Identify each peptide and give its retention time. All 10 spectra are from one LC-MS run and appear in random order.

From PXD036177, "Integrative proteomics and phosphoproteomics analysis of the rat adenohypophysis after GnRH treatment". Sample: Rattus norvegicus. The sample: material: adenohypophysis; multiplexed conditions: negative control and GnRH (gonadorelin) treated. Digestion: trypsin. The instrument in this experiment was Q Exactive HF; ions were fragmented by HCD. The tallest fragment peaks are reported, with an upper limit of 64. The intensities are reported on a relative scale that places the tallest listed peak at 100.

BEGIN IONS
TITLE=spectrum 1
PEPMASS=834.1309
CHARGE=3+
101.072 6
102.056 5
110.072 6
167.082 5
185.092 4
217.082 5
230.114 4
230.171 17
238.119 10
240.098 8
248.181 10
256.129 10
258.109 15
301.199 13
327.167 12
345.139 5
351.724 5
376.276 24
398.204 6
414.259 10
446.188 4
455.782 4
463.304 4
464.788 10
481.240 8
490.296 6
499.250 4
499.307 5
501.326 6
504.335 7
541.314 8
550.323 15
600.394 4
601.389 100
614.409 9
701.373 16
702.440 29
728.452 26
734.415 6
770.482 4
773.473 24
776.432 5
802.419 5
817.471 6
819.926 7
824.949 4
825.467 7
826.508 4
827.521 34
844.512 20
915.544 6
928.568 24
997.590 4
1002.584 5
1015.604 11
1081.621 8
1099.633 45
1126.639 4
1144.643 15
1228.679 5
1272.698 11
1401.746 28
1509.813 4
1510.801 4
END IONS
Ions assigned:
- 601.389: y3
- 1099.633: y9
- 827.521: b6
- 702.440: y4
- 1401.746: b11
- 728.452: b5
- 773.473: y5
- 928.568: b7
- 376.276: y1
- 844.512: y6
- 230.171: intact tag
- 1144.643: b9
- 550.323: y9 2+
- 258.109: int EQ
- 301.199: y3 2+
- 327.167: int TPQ
- 1272.698: b10
- 1015.604: b8
- 238.119: int PSA-H2O
- 256.129: int PSA
- 614.409: b4
- 541.314: y9-H2O 2+
- 240.098: int EQ-H2O
- 1081.621: y9-H2O
- 504.335: y2
- 398.204: int ATPQ
- 101.072: Imm-Q
- 501.326: b3
- 915.544: y7
- 167.082: int PS-H2O
- 345.139: int SEQ
- 217.082: int SE
- 1002.584: y8
- 351.724: y4 2+
- 102.056: Imm-E
- 1228.679: y10
- 997.590: b8-H2O
- 1126.639: b9-H2O
- 185.092: int PS
- 499.250: int PSAAAT
- 826.508: y6-H2O
- 230.114: int SAA
- 446.188: int TSEQ
Top candidate: [TMT6plex]-ALSLNVTSEQEPSAAATPQK[TMT6plex]
Posterior probability: 99%
Other possibilities: -
RT (min): 39.7

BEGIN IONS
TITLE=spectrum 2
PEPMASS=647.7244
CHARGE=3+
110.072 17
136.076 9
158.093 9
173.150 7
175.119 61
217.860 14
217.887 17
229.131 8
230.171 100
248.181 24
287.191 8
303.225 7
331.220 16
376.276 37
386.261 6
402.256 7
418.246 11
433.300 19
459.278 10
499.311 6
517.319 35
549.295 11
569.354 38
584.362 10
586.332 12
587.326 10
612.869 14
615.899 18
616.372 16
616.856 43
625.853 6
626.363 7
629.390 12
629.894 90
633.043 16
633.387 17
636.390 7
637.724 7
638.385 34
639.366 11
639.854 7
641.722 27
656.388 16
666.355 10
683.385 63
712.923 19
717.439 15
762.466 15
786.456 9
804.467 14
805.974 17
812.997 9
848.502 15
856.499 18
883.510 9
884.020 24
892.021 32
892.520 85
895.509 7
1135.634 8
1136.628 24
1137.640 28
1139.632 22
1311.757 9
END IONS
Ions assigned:
- 230.171: intact tag
- 629.894: b8 2+
- 683.385: y7
- 175.119: y1
- 569.354: y9 2+
- 517.319: b3
- 641.722: prec-H2O 3+
- 884.020: b14 2+
- 712.923: y12 2+
- 805.974: y14 2+
- 331.220: b1
- 656.388: y11 2+
- 717.439: b5
- 848.502: b13 2+
- 762.466: b11 2+
- 612.869: y10 2+
- 804.467: b6
- 586.332: y6
- 418.246: b2
- 666.355: y7-NH3
- 812.997: b12 2+
- 786.456: b6-H2O
- 158.093: y1-NH3
- 1311.757: y11
- 883.510: b7-H2O
- 229.131: y2-NH3
- 303.225: a1
- 499.311: b3-H2O
Top candidate: [TMT6plex]-TSVISSPK[TMT6plex]PPATAAR
Posterior probability: 99%
Other possibilities: -
RT (min): 26.0

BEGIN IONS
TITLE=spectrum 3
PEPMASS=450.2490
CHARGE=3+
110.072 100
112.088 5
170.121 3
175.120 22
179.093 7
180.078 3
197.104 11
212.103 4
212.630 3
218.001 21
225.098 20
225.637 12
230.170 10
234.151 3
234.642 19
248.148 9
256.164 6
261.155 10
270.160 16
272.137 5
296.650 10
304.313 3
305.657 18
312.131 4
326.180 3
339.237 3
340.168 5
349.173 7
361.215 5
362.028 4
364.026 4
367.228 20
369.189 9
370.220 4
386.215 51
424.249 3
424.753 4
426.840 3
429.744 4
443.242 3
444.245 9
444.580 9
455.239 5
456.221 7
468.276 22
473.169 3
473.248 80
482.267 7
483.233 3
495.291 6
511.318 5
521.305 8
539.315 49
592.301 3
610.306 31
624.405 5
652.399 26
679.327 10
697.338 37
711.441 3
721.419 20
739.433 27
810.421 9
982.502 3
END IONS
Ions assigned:
- 110.072: Imm-H
- 473.248: y4
- 386.215: y3
- 539.315: b3
- 697.338: y6
- 610.306: y5
- 739.433: b5
- 652.399: b4
- 468.276: b2
- 175.120: y1
- 721.419: b5-H2O
- 367.228: b1
- 225.098: int SH
- 234.642: b2 2+
- 305.657: y5 2+
- 270.160: b3 2+
- 225.637: b2-H2O 2+
- 197.104: int SH-CO
- 261.155: b3-H2O 2+
- 230.170: intact tag
- 679.327: y6-H2O
- 296.650: y5-H2O 2+
- 810.421: y7
- 444.580: prec-H2O 3+ isotope
- 369.189: y3-NH3
- 444.245: prec-H2O 3+
- 521.305: b3-H2O
- 349.173: y6 2+
- 482.267: b7 2+
- 456.221: y4-NH3
- 361.215: b5-H2O 2+
- 272.137: y2-NH3
- 340.168: y6-H2O 2+
- 624.405: a4
- 511.318: a3
- 112.088: Imm-R-NH3
- 455.239: y4-H2O
- 212.103: int PN
- 312.131: int SHS
- 370.220: b5 2+
- 429.744: b6-H2O 2+
- 592.301: y5-H2O
- 339.237: a1
- 982.502: y9
- 711.441: a5
Top candidate: [TMT6plex]-HTALSHSPNR
Posterior probability: 99%
Other possibilities: -
RT (min): 5.6

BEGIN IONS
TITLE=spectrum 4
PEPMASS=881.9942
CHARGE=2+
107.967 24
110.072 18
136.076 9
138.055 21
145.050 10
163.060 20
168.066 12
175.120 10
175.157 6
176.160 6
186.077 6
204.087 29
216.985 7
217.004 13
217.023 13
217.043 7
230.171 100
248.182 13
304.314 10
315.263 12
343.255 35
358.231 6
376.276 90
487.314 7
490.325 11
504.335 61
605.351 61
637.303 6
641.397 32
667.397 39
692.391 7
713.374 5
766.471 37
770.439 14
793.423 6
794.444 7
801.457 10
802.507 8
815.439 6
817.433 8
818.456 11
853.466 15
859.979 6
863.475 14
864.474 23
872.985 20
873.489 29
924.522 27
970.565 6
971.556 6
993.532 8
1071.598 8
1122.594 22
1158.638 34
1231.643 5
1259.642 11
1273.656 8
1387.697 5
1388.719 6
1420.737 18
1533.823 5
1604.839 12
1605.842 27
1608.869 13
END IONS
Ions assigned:
- 230.171: intact tag
- 376.276: y1
- 504.335: y2
- 605.351: b3
- 343.255: b1
- 1158.638: y8
- 641.397: y3
- 873.489: prec-NH3 2+
- 1122.594: b8
- 872.985: prec-H2O 2+
- 110.072: Imm-H
- 1420.737: y10
- 770.439: y4
- 315.263: a1
- 1259.642: b9
- 490.325: b2
- 1071.598: y7
- 1273.656: y9
- 993.532: b7
- 487.314: y2-NH3
- 692.391: b4
- 970.565: y6
- 793.423: b5
- 1387.697: b10
Top candidate: [TMT6plex]-LFDSTSLEHQK[TMT6plex]
Posterior probability: 99%
Other possibilities: -
RT (min): 36.3

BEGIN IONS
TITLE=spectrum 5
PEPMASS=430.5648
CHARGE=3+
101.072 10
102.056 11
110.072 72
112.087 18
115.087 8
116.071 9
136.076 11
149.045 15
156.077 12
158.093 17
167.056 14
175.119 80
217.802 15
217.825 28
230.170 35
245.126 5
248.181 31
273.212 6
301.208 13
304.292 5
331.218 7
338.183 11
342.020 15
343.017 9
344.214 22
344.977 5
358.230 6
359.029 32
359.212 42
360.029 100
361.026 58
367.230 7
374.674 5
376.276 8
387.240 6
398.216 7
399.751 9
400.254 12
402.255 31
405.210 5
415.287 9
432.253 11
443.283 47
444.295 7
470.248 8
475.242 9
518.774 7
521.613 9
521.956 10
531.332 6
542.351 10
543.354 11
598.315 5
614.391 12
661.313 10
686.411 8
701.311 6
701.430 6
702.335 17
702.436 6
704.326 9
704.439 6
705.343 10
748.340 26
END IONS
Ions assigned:
- 175.119: y1
- 110.072: Imm-H
- 443.283: b2
- 230.170: intact tag
- 748.340: y6
- 344.214: b1
- 112.087: Imm-R-NH3
- 158.093: y1-NH3
- 102.056: Imm-E
- 338.183: y2
- 136.076: Imm-Y
- 542.351: b3
- 661.313: y5
- 415.287: a2
- 475.242: y3
- 686.411: b5
- 374.674: y6 2+
Top candidate: [TMT6plex]-NVVSGEHYR
Posterior probability: 99%
Other possibilities: -
RT (min): 13.0

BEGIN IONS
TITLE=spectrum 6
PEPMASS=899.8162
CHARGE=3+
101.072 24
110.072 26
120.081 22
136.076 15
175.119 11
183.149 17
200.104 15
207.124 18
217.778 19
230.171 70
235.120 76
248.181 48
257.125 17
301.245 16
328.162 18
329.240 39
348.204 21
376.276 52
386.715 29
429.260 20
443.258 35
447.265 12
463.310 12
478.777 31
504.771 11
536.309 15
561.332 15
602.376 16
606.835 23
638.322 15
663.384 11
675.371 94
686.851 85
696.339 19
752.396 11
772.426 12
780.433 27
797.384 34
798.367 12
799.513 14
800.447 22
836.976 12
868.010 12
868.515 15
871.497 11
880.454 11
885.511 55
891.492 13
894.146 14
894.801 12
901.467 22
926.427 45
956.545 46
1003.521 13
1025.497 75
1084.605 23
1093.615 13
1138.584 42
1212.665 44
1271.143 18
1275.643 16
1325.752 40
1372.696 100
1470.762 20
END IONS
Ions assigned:
- 1372.696: y9
- 675.371: b4
- 686.851: y9 2+
- 235.120: int PH
- 1025.497: y6
- 230.171: intact tag
- 885.511: b6
- 376.276: y1
- 956.545: b7
- 926.427: y5
- 1212.665: b9
- 1138.584: y7
- 1325.752: b10
- 797.384: y4
- 780.433: b12 2+
- 110.072: Imm-H
- 101.072: Imm-Q
- 1084.605: b8
- 348.204: int IPH
- 696.339: y3
- 207.124: int PH-CO
- 328.162: int AQQ
- 257.125: int QQ
- 1275.643: y8
- 200.104: int AQ
- 638.322: y8 2+
- 536.309: y2
- 561.332: b3
- 894.146: prec-NH3 3+
- 1003.521: y15-NH3 2+
- 772.426: b5
- 836.976: b13 2+
Top candidate: [TMT6plex]-MSLNPIAQQIPHIVETC[Carbamidomethyl]C[Carbamidomethyl]K[TMT6plex]
Posterior probability: 99%
Other possibilities: -
RT (min): 47.3

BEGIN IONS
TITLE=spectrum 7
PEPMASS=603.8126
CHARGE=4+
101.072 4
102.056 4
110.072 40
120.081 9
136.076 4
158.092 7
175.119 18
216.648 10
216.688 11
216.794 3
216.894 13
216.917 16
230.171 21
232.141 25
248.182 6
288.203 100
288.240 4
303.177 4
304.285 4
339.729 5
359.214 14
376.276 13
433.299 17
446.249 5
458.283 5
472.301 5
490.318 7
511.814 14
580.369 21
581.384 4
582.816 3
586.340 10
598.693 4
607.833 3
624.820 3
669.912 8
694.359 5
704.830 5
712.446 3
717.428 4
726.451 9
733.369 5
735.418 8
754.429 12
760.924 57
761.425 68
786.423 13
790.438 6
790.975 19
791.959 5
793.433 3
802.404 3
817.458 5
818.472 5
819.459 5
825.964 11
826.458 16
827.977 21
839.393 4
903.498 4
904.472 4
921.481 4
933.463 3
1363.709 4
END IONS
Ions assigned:
- 110.072: Imm-H
- 230.171: intact tag
- 580.369: y3
- 433.299: y2
- 359.214: y4 2+
- 376.276: y1
- 754.429: b5
- 586.340: b3
- 120.081: Imm-F
- 458.283: b2
- 818.472: y5
- 733.369: b10 2+
- 446.249: b6 2+
- 704.830: y9 2+
- 102.056: Imm-E
- 717.428: y4
- 839.393: b12-H2O 2+
- 101.072: Imm-Q
- 624.820: y8 2+
- 582.816: b8 2+
Top candidate: [TMT6plex]-LDQPAHIC[Carbamidomethyl]WDETHFGK[TMT6plex]
Posterior probability: 99%
Other possibilities: -
RT (min): 40.0

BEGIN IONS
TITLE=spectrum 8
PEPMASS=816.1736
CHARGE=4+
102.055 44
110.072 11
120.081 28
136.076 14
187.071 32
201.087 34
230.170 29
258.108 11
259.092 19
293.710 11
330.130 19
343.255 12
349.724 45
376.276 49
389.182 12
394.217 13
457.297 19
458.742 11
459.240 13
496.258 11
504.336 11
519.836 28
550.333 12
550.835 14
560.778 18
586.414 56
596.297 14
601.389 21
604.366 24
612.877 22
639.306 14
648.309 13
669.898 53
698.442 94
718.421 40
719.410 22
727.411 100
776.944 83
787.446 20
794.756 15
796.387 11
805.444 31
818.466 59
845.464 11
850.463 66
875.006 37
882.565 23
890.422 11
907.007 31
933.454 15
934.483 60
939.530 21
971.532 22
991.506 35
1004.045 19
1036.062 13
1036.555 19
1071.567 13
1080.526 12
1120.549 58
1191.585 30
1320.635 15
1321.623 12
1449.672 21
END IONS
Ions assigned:
- 727.411: y10 2+
- 776.944: y11 2+
- 850.463: y12 2+
- 934.483: b6
- 818.466: y12-CH4SO 2+
- 1120.549: b8
- 586.414: y3
- 669.898: y9 2+
- 376.276: y1
- 102.055: Imm-E
- 875.006: y13-CH4SO 2+
- 991.506: b7
- 201.087: int EA
- 187.071: int EG
- 805.444: b5
- 907.007: y13 2+
- 1191.585: b9
- 230.170: intact tag
- 519.836: y7 2+
- 120.081: Imm-F
- 604.366: b3
- 882.565: y6
- 612.877: y8 2+
- 971.532: y14 2+
- 939.530: y14-CH4SO 2+
- 1449.672: b11
- 457.297: b2
- 330.130: int EAE
- 259.092: int EE
- 1320.635: b10
- 1071.567: y16 2+
- 343.255: b1
- 258.108: int GEA
- 293.710: y3 2+
Top candidate: [TMT6plex]-LNFNSEGEAEELM[Oxidation]VDNWRPAQPLK[TMT6plex]
Posterior probability: 99%
Other possibilities: -
RT (min): 46.8

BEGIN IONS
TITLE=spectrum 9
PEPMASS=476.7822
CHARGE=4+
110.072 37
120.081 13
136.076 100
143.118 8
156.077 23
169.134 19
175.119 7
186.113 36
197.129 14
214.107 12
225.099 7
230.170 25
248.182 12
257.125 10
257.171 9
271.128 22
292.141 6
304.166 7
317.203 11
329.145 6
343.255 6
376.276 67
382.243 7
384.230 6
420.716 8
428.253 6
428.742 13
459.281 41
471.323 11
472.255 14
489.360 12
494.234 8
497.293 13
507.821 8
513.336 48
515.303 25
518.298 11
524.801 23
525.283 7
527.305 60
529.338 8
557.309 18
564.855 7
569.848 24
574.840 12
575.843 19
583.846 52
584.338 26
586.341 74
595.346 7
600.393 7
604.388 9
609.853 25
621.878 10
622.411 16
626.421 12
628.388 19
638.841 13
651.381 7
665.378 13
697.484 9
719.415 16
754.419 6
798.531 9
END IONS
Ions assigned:
- 586.341: b4
- 376.276: y1
- 513.336: y2
- 110.072: Imm-H
- 230.170: intact tag
- 575.843: y8 2+
- 665.378: b5-H2O
- 626.421: y3
- 257.171: y2 2+
- 651.381: y10-NH3 2+
- 343.255: b1
- 428.253: y5 2+
- 329.145: int VND
- 384.230: y8 3+
Top candidate: [TMT6plex]-LAGDPAPVVNDIHK[TMT6plex]
Posterior probability: 99%
Other possibilities: -
RT (min): 37.1

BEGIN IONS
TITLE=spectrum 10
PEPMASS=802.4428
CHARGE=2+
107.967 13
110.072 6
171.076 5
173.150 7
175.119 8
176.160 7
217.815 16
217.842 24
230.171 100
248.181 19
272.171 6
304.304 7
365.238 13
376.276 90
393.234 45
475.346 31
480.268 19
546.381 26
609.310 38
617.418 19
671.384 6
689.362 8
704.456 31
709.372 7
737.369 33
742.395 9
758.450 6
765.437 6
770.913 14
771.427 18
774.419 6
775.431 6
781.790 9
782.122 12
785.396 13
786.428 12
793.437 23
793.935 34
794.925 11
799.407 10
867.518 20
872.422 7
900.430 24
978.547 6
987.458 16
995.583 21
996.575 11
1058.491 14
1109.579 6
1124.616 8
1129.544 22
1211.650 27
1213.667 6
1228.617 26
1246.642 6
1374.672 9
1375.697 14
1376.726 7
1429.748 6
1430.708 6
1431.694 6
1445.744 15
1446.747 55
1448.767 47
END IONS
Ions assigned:
- 230.171: intact tag
- 376.276: y1
- 393.234: b1
- 609.310: b3
- 793.935: prec-NH3 2+
- 737.369: b4
- 475.346: y2
- 704.456: y5
- 1211.650: y9
- 546.381: y3
- 1228.617: b9
- 900.430: b5
- 793.437: prec-H2O 2+
- 1129.544: b8
- 995.583: y7
- 867.518: y6
- 480.268: b2
- 617.418: y4
- 987.458: b6
- 1058.491: b7
- 365.238: a1
- 1124.616: y8
- 709.372: a4
- 978.547: y7-NH3
Top candidate: [TMT6plex]-YSEQYSAAVK[TMT6plex]
Posterior probability: 99%
Other possibilities: -
RT (min): 28.1